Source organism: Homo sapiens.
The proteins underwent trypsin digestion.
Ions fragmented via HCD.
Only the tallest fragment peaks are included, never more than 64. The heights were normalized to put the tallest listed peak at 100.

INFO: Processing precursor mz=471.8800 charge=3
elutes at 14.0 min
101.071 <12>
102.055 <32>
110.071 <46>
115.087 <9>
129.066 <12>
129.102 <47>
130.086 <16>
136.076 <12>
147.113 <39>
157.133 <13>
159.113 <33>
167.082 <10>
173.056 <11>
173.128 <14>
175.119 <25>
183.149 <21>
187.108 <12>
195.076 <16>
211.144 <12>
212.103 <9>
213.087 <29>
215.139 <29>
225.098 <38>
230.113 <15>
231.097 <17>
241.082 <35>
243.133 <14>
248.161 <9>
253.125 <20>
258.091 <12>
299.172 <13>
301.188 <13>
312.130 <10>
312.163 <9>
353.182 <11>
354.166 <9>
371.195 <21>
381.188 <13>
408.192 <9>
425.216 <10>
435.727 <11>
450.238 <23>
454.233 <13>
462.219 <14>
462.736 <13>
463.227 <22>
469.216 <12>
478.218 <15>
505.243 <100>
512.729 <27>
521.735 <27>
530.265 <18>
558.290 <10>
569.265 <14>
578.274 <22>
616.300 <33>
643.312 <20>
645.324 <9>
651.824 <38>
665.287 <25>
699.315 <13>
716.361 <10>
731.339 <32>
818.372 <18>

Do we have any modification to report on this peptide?
Yes. To report: carbamidomethylation on C10.

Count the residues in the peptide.
It contains 12 residues.

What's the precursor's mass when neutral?
1412.618 Da, the result of (m/z minus 1.00728) times 3.

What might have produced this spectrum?
EELSHSPEPC(cam)TK, 0.99

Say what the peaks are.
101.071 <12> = unassigned
102.055 <32> = a1
110.071 <46> = H immonium
115.087 <9> = unassigned
129.066 <12> = unassigned
129.102 <47> = y1-H2O
130.086 <16> = y1-NH3
136.076 <12> = unassigned
147.113 <39> = y1
157.133 <13> = unassigned
159.113 <33> = unassigned
167.082 <10> = unassigned
173.056 <11> = unassigned
173.128 <14> = unassigned
175.119 <25> = unassigned
183.149 <21> = unassigned
187.108 <12> = unassigned
195.076 <16> = unassigned
211.144 <12> = unassigned
212.103 <9> = unassigned
213.087 <29> = unassigned
215.139 <29> = internal EL-CO
225.098 <38> = internal SH
230.113 <15> = unassigned
231.097 <17> = a2
241.082 <35> = b2-H2O
243.133 <14> = internal EL
248.161 <9> = y2
253.125 <20> = y4++
258.091 <12> = internal PC(cam)
299.172 <13> = unassigned
301.188 <13> = unassigned
312.130 <10> = internal SHS
312.163 <9> = unassigned
353.182 <11> = unassigned
354.166 <9> = b3-H2O
371.195 <21> = unassigned
381.188 <13> = unassigned
408.192 <9> = y3
425.216 <10> = internal LSHS
435.727 <11> = unassigned
450.238 <23> = unassigned
454.233 <13> = unassigned
462.219 <14> = unassigned
462.736 <13> = unassigned
463.227 <22> = unassigned
469.216 <12> = y8-H2O++
478.218 <15> = y8++
505.243 <100> = y4
512.729 <27> = y9-H2O++
521.735 <27> = y9++
530.265 <18> = unassigned
558.290 <10> = unassigned
569.265 <14> = unassigned
578.274 <22> = y10++
616.300 <33> = unassigned
643.312 <20> = unassigned
645.324 <9> = unassigned
651.824 <38> = unassigned
665.287 <25> = b6-H2O
699.315 <13> = unassigned
716.361 <10> = unassigned
731.339 <32> = y6
818.372 <18> = y7

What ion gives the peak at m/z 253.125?
The ion y4++ gives the peak at m/z 253.125; it corresponds to the last 4 residues (PCTK), charge 2+.

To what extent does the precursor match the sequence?
Theoretical m/z = 471.8820, thus error = -4.3 ppm.